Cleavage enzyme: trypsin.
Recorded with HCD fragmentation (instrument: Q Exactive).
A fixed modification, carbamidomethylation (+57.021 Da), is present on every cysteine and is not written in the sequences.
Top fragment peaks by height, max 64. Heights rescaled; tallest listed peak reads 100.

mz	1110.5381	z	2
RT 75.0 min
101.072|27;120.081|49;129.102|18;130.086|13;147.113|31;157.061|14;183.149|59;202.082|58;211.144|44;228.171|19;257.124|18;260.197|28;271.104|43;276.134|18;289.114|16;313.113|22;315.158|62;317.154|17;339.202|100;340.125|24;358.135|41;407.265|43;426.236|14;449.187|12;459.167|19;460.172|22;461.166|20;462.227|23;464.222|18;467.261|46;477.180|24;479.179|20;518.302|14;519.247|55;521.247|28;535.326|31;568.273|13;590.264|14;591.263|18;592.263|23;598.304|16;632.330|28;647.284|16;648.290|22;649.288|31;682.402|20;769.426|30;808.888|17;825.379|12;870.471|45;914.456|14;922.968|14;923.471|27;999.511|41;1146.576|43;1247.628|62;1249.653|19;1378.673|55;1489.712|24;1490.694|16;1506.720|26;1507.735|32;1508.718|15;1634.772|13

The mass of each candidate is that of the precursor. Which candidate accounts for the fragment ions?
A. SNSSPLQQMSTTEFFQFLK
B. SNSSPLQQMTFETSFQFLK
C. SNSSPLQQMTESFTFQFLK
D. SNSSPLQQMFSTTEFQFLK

B fits best.

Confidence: confident, 99%
Fragment assignments: 101.072 is imm. Q, 120.081 is imm. F, 129.102 is y1-H2O, 130.086 is y1-NH3, 147.113 is y1, 183.149 is internal-PL-CO, 202.082 is b2, 211.144 is internal-PL, 257.124 is internal-QQ, 260.197 is y2, 271.104 is b3-H2O, 276.134 is internal-FQ, 289.114 is b3, 339.202 is internal-PLQ, 358.135 is b4-H2O, 407.265 is y3, 426.236 is internal-SPLQ, 467.261 is internal-PLQQ, 518.302 is y4-NH3, 535.326 is y4, 568.273 is b6-H2O, 598.304 is internal-PLQQM, 682.402 is y5, 769.426 is y6, 808.888 is y13-H2O++, 825.379 is b8-NH3, 870.471 is y7, 914.456 is y15-NH3++, 922.968 is y15++, 923.471 is y15++ M+1, 999.511 is y8, 1146.576 is y9, 1247.628 is y10, 1378.673 is y11, 1489.712 is y12-NH3, 1506.720 is y12, 1507.735 is y12 M+1, 1634.772 is y13